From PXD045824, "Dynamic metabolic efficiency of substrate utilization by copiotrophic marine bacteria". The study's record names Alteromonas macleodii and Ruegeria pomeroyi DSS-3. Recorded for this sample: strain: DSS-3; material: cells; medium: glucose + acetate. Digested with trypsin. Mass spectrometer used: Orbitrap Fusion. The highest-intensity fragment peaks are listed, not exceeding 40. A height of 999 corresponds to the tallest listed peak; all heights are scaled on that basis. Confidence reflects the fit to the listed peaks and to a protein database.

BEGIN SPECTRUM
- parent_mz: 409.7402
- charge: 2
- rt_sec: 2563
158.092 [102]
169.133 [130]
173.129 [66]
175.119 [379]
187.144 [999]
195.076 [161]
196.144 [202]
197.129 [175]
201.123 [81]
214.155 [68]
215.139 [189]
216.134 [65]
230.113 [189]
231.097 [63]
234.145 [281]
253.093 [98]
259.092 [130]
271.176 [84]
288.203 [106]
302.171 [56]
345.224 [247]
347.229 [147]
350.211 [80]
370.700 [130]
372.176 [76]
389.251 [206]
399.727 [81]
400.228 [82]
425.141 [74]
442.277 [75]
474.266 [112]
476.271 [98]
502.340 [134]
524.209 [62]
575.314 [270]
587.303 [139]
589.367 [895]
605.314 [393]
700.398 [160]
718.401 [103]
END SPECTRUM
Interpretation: TQSLTIR
P(correct): 50%
Not ruled out: TQSITIR (confidence 50%)
Assigned peaks, assuming the first: y1-NH3 (158.092) | y1 (175.119) | b2 (230.113) | y2-NH3 (271.176) | y2 (288.203) | internal-SLT (302.171) | y6-H2O²⁺ (350.211) | y3 (389.251) | y5 (589.367) | y6-NH3 (700.398)
Likely co-fragmented peptide: TLEELSK (2+), giving b2 (215.139) | y2 (234.145) | y3 (347.229) | y4 (476.271) | y5 (605.314) | y6 (718.401)